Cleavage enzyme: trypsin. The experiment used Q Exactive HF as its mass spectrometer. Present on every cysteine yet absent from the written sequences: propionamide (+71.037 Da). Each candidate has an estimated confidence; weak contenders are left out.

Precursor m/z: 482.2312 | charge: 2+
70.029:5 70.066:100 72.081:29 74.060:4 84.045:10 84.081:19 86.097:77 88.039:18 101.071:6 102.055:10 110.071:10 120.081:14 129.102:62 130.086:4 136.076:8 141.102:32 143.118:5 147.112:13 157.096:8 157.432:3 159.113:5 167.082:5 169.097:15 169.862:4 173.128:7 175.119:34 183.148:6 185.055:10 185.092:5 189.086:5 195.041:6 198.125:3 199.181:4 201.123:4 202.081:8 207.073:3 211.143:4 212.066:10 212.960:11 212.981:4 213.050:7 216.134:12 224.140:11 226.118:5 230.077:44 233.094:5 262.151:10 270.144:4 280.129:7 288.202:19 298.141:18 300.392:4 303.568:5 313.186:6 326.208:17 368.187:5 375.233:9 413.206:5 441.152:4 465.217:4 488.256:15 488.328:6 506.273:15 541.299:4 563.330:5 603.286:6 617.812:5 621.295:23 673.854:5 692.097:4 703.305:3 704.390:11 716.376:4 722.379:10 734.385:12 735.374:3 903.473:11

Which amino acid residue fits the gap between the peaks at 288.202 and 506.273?
Taking the difference yields 218.071, in agreement with tryptophan (W) with dioxidation, residue mass 218.069.

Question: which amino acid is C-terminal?
R = arginine.

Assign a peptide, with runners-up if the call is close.
* DNIDW[+31.9898]LR (highly likely, 90%)

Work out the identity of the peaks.
y1 175.119
y2 288.202
y3 506.273
y4 621.295
y5 734.385
b2 230.077
y4-18 603.286
y5-18 716.376
b2-18 212.066
b2-17 213.050
a1 88.039
a2 202.081
imm. L/I 86.097